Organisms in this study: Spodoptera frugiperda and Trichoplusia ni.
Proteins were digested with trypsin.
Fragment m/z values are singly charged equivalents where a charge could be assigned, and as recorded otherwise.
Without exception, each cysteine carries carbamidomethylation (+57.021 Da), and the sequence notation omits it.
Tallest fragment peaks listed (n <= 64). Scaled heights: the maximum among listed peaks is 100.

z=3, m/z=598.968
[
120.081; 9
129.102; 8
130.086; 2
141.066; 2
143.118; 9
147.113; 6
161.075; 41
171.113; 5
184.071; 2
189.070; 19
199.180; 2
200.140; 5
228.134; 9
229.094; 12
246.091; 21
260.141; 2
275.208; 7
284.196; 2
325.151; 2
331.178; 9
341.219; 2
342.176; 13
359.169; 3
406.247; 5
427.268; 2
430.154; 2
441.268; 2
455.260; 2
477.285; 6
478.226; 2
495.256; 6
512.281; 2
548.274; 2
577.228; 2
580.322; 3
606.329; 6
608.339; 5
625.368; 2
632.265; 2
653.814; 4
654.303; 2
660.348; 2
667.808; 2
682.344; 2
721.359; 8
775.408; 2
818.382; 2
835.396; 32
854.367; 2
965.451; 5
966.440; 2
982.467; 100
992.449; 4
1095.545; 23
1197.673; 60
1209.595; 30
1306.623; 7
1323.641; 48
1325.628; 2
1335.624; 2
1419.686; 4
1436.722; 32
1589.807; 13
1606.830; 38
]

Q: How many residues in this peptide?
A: The peptide is 16 residues long.

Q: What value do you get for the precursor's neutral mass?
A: Subtract 1.00728 from the m/z and multiply the result by 3: 1793.882 Da.

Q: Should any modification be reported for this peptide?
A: None.

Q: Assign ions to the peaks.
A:
mz,ion
120.08,imm. F
129.10,y1-H2O
130.09,y1-NH3
143.12,int GL-CO
147.11,y1
161.08,a2
171.11,int GL
189.07,b2
200.14,int IN-CO
228.13,int IN
229.09,int NN
246.09,b3
260.14,int MK
275.21,y2
284.20,int GLI
331.18,int AMK
341.22,int LIN
342.18,int INN
406.25,y3
430.15,int NDEA
455.26,int LINN
477.29,y4
548.27,y9²⁺
606.33,y5
653.81,y11-NH3²⁺
682.34,b7-H2O
721.36,y6
775.41,y13²⁺
818.38,y7-NH3
835.40,y7
965.45,y8-NH3
982.47,y8
1095.55,y9
1209.60,y10
1306.62,y11-NH3
1323.64,y11
1419.69,y12-NH3
1436.72,y12
1589.81,y14-NH3
1606.83,y14

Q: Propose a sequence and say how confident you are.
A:
#1 GMGLINNIFNDEAMKK (0.99)

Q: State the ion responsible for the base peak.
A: m/z 982.467 corresponds to y8, i.e. the last 8 residues (FNDEAMKK), charge 1+.